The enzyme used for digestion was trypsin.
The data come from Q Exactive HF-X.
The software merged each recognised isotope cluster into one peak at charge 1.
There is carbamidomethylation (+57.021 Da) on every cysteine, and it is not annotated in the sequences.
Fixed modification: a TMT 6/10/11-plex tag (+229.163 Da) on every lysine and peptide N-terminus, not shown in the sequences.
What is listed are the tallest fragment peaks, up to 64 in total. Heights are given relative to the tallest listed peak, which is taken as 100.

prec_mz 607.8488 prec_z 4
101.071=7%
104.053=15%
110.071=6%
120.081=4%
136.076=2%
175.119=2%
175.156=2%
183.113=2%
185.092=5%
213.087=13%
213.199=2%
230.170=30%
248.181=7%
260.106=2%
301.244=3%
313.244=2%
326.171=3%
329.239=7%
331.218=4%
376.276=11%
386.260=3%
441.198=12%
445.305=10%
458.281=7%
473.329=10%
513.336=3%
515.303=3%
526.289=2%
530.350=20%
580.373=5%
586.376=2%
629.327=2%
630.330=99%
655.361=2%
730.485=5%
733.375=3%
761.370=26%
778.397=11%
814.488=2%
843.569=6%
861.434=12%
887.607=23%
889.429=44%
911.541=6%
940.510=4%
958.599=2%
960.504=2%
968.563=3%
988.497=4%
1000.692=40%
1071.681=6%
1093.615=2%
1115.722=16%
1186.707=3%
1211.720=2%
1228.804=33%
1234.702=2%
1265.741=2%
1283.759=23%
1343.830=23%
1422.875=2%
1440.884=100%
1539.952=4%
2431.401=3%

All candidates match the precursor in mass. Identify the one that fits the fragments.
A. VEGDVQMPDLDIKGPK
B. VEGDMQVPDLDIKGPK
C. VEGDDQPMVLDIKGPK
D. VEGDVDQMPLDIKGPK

The peptide is VEGDMQVPDLDIKGPK (B). Counting the matched b and y ions gives 14 for A, 17 for B, 11 for C and 11 for D.

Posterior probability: 99%
Fragment matches: Imm-Q (101.071), Imm-M (104.053), PD-CO internal (185.092), PD internal (213.087), cleaved tag (230.170), MQ internal (260.106), a1 (301.244), PDL internal (326.171), b1 (329.239), y1 (376.276), PDLD internal (441.198), b2 (458.281), y2 (473.329), b3 (515.303), y3 (530.350), DIK internal (586.376), b4 (630.330), a5 (733.375), b5 (761.370), a6 (861.434), y4 (887.607), b6 (889.429), PDLDIK internal (911.541), a7 (960.504), b7 (988.497), y5 (1000.692), y6 (1115.722), y7 (1228.804), y8 (1343.830), y9-H2O (1422.875), y9 (1440.884), y10 (1539.952)